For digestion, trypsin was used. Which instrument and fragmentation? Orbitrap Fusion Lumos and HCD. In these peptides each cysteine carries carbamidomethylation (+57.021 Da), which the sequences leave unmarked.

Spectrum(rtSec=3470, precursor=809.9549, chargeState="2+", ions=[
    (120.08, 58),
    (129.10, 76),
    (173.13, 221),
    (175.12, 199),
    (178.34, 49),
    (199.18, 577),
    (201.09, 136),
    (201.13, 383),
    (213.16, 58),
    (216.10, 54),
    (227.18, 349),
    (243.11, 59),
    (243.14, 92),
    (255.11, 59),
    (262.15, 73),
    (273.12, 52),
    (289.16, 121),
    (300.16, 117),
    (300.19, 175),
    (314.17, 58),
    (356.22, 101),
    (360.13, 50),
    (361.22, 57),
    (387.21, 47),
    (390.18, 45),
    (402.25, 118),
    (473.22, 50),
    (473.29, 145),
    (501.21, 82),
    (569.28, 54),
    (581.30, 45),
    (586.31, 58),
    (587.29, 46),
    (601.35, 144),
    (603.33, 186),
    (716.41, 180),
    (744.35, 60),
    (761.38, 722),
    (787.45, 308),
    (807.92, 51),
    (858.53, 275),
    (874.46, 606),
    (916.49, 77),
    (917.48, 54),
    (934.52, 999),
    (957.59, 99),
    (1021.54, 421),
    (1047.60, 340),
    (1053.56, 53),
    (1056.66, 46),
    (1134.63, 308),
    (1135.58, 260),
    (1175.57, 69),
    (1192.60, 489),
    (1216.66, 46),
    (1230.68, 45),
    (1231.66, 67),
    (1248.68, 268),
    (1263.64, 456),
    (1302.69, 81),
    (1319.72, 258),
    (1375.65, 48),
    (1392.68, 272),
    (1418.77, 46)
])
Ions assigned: {"y1": 175.12, "y2": 262.15, "y3": 361.22, "y5": 603.33, "y6": 716.41, "y7": 787.45, "y8": 934.52, "y9": 1047.60, "y10": 1134.63, "y11": 1248.68, "y12": 1319.72, "y13": 1418.77, "b2": 201.13, "b3": 300.19, "y5-NH3": 586.31, "y8-NH3": 917.48, "y11-H2O": 1230.68, "y11-NH3": 1231.66, "y12-NH3": 1302.69, "a2": 173.13, "internal ANS-H2O": 255.11, "internal ANS": 273.12, "imm F": 120.08}
Best candidate: SLVANSIFALNQVSR (high)
Modified residues: none
Formula: C71H119N21O22
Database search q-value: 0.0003
Observed mass: 1617.895 Da
Order not shown by the fragments: S1-L2, N11-Q12